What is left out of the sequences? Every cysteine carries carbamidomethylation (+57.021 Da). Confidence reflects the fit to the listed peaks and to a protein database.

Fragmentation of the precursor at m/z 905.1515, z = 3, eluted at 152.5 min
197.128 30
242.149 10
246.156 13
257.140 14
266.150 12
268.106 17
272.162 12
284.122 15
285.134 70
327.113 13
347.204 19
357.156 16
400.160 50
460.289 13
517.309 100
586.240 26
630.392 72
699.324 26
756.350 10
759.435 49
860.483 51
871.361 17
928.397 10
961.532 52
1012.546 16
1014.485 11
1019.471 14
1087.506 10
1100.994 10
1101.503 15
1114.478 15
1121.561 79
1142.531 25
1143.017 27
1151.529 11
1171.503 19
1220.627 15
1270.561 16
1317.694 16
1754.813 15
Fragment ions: 272.162 (b3) | 1014.485 (y19-H2O²⁺)
Likeliest peptide: TGLAIVLQGDPQMFNPYGVIAVNPAK
Conf.: 45%
Close rivals: QVADTVNRAM[+15.9949]EALPEELRTAITLR (5%); something else (50%)
Looks chimeric with: FHDWLGDGWGVLFSHPADYTPVCTTELGLTAR, 4+, precursor 905.43. Ions: 246.156 (y2) | 285.134 (b2) | 347.204 (y3) | 400.160 (b3) | 460.289 (y4) | 517.309 (y5) | 586.240 (b4) | 630.392 (y6) | 699.324 (b5) | 756.350 (b6) | 759.435 (y7) | 860.483 (y8) | 928.397 (b8) | 961.532 (y9) | 1114.478 (b9) | 1121.561 (y10) | 1171.503 (b10) | 1220.627 (y11) | 1270.561 (b11) | 1754.813 (b15)

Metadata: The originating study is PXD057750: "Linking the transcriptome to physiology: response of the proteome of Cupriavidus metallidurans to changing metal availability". Sample: Cupriavidus metallidurans CH34. Conditions of this sample: medium: Tris-buffered mineral salt medium with sodium gluconate. The proteins had been digested by trypsin. Which instrument and fragmentation? Orbitrap Exploris 480 and HCD.